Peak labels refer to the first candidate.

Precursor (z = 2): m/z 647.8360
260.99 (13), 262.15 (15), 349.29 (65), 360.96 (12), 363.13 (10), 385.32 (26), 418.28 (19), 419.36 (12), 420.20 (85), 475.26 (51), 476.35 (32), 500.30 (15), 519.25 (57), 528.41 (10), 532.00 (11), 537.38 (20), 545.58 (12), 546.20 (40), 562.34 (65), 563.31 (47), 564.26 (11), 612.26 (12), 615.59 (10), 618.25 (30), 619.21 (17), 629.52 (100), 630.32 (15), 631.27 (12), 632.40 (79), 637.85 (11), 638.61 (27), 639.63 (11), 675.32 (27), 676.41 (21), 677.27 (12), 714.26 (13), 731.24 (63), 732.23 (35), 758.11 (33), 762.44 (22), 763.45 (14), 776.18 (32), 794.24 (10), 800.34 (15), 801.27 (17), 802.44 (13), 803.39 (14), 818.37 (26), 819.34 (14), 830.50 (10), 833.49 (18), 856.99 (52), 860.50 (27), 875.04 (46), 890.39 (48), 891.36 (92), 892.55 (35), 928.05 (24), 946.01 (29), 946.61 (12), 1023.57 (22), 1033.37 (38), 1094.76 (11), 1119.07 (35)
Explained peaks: 262.15 = y2 | 349.29 = y3 | 420.20 = y4 | 519.25 = y5 | 632.40 = y6 | 731.24 = y7 | 860.50 = y8 | 1023.57 = y9 | 776.18 = b7 | 1033.37 = b10 | 546.20 = b5-18 | 638.61 = precursor-18(2+) | 732.23 = y7 13C
Putative peptide: EAAYEVLVASSR
Reliability: 99%
Modifications: none; Molecular formula: C56H91N15O20; Theoretical neutral mass: 1293.6565 Da; Error: +0.7 ppm; Explained intensity: 32%; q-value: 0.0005; Order taken from the database: E1-A3, S11-R12

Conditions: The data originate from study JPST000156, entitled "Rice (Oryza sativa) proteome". organism=Oryza sativa. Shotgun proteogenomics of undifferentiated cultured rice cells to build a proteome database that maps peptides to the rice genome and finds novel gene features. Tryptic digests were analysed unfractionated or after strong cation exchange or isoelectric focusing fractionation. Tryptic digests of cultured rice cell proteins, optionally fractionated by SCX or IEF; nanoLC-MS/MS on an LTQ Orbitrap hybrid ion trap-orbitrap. Conditions of this sample: material: undifferentiated cultured cells; extract: tryptic digest; fraction: SCX fraction 2. Proteins were proteolysed with trypsin. Instrument for these spectra: LTQ Orbitrap. Fragment tolerance: 0.5 m/z.